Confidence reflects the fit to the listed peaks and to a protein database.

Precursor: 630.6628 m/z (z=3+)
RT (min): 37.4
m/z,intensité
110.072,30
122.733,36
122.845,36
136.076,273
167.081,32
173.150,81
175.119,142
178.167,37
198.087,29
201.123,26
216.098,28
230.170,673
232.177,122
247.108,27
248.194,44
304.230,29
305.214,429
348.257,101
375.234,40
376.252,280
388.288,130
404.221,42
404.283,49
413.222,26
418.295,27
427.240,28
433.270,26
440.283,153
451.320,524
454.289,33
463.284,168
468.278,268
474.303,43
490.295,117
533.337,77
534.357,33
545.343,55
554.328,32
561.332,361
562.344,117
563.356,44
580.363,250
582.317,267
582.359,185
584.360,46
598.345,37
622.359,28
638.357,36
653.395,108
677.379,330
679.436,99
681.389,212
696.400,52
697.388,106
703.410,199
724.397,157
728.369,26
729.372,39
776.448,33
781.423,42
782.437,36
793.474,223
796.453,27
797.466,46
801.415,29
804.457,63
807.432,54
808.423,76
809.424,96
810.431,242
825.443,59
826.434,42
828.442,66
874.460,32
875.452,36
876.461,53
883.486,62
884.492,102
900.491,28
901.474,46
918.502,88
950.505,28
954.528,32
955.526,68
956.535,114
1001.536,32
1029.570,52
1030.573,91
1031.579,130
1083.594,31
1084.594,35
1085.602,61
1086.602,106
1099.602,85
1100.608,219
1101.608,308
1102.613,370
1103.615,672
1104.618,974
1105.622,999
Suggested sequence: (+304.21)-AGGAYTM(+15.99)NTASAVTVR
Confidence: very high
Modified residues: a TMTpro tag on the N-terminus and oxidation on M7 | Elemental formula: C73[13C]7H133N21[15N]2O27S | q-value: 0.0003
Peaks accounted for:
cleaved tag: 305.214
b4: 561.332
b1: 376.252
imm. Y: 136.076
y7: 703.410
b5: 724.397
y1: 175.119
b3: 490.295
a1: 348.257
y9: 918.502
a4: 533.337
y8: 804.457
b6: 825.443
y5: 545.343
b6-H2O: 807.432
a5: 696.400
y9-NH3: 901.474
y4: 474.303
y3: 375.234
y10-CH4SO: 1001.536
y9-H2O: 900.491
b2: 433.270

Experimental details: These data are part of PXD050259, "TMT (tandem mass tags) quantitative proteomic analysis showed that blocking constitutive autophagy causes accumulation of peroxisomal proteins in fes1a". The sample comes from Arabidopsis thaliana. Sample details: material: seedlings; medium: MS solid medium. Proteins were digested with trypsin. The peptide ions were fragmented by HCD; the mass spectrometer was Q Exactive HF.